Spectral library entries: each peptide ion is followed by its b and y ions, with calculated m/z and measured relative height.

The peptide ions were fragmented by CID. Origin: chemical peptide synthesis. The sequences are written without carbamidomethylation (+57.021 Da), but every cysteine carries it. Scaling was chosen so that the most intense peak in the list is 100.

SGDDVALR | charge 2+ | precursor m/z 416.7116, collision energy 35
mass_to_charge=359.240 | intensity=100 | ann=y3
mass_to_charge=474.183 | intensity=39 | ann=b5
mass_to_charge=573.336 | intensity=35 | ann=y5
mass_to_charge=458.309 | intensity=33 | ann=y4
mass_to_charge=688.362 | intensity=30 | ann=y6
mass_to_charge=375.115 | intensity=24 | ann=b4
mass_to_charge=260.088 | intensity=21 | ann=b3
mass_to_charge=288.203 | intensity=19 | ann=y2
mass_to_charge=344.685 | intensity=15 | ann=y6^2+
mass_to_charge=145.061 | intensity=11 | ann=b2
mass_to_charge=545.220 | intensity=9 | ann=b6
mass_to_charge=175.119 | intensity=8 | ann=y1
mass_to_charge=658.304 | intensity=5 | ann=b7
mass_to_charge=745.384 | intensity=4 | ann=y7
mass_to_charge=373.196 | intensity=4 | ann=y7^2+
mass_to_charge=287.171 | intensity=1 | ann=y5^2+
mass_to_charge=229.658 | intensity=1 | ann=y4^2+

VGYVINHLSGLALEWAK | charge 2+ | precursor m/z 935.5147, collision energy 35
mass_to_charge=974.531 | intensity=100 | ann=y9
mass_to_charge=1224.674 | intensity=98 | ann=y11
mass_to_charge=1338.716 | intensity=94 | ann=y12
mass_to_charge=1087.615 | intensity=76 | ann=y10
mass_to_charge=896.499 | intensity=61 | ann=b8
mass_to_charge=1466.800 | intensity=49 | ann=b14
mass_to_charge=887.499 | intensity=47 | ann=y8
mass_to_charge=717.393 | intensity=39 | ann=y6
mass_to_charge=783.415 | intensity=38 | ann=b7
mass_to_charge=1153.636 | intensity=35 | ann=b11
mass_to_charge=1337.758 | intensity=34 | ann=b13
mass_to_charge=1451.801 | intensity=31 | ann=y13
mass_to_charge=404.229 | intensity=28 | ann=y3
mass_to_charge=646.356 | intensity=28 | ann=y5
mass_to_charge=983.531 | intensity=26 | ann=b9
mass_to_charge=775.938 | intensity=23 | ann=y14^2+
mass_to_charge=533.272 | intensity=21 | ann=y4
mass_to_charge=857.470 | intensity=17 | ann=y15^2+
mass_to_charge=726.404 | intensity=16 | ann=y13^2+
mass_to_charge=320.160 | intensity=16 | ann=b3
mass_to_charge=1652.880 | intensity=15 | ann=b15
mass_to_charge=885.981 | intensity=15 | ann=y16^2+
mass_to_charge=862.462 | intensity=13 | ann=b16^2+
mass_to_charge=612.840 | intensity=11 | ann=y11^2+
mass_to_charge=669.382 | intensity=10 | ann=b13^2+
mass_to_charge=669.862 | intensity=10 | ann=y12^2+
mass_to_charge=419.229 | intensity=9 | ann=b4
mass_to_charge=1040.552 | intensity=9 | ann=b10
mass_to_charge=1723.917 | intensity=9 | ann=b16
mass_to_charge=830.477 | intensity=8 | ann=y7
mass_to_charge=826.943 | intensity=8 | ann=b15^2+
mass_to_charge=532.313 | intensity=6 | ann=b5
mass_to_charge=577.322 | intensity=5 | ann=b11^2+
mass_to_charge=733.904 | intensity=3 | ann=b14^2+
mass_to_charge=544.311 | intensity=1 | ann=y10^2+
mass_to_charge=492.269 | intensity=1 | ann=b9^2+
mass_to_charge=1550.869 | intensity=1 | ann=y14
mass_to_charge=444.253 | intensity=1 | ann=y8^2+

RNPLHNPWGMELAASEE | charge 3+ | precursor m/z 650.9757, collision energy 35
mass_to_charge=794.396 | intensity=100 | ann=b14^2+
mass_to_charge=902.433 | intensity=57 | ann=b16^2+
mass_to_charge=758.878 | intensity=43 | ann=b13^2+
mass_to_charge=837.912 | intensity=40 | ann=b15^2+
mass_to_charge=723.359 | intensity=25 | ann=b12^2+
mass_to_charge=506.209 | intensity=17 | ann=y5
mass_to_charge=602.296 | intensity=13 | ann=b10^2+
mass_to_charge=364.135 | intensity=12 | ann=y3
mass_to_charge=435.172 | intensity=9 | ann=y4
mass_to_charge=619.293 | intensity=9 | ann=y6
mass_to_charge=666.817 | intensity=8 | ann=b11^2+
mass_to_charge=508.265 | intensity=5 | ann=b8^2+
mass_to_charge=277.103 | intensity=4 | ann=y2
mass_to_charge=748.336 | intensity=3 | ann=y7
mass_to_charge=732.390 | intensity=3 | ann=b6
mass_to_charge=936.398 | intensity=2 | ann=y9
mass_to_charge=241.148 | intensity=2 | ann=b4^2+
mass_to_charge=366.699 | intensity=2 | ann=b6^2+
mass_to_charge=792.362 | intensity=1 | ann=y14^2+
mass_to_charge=879.376 | intensity=1 | ann=y8
mass_to_charge=415.225 | intensity=1 | ann=b7^2+
mass_to_charge=481.288 | intensity=1 | ann=b4
mass_to_charge=1015.522 | intensity=1 | ann=b8
mass_to_charge=368.204 | intensity=1 | ann=b3
mass_to_charge=271.151 | intensity=1 | ann=b2
mass_to_charge=1072.544 | intensity=1 | ann=b9
mass_to_charge=1203.584 | intensity=1 | ann=b10
mass_to_charge=1122.477 | intensity=1 | ann=y10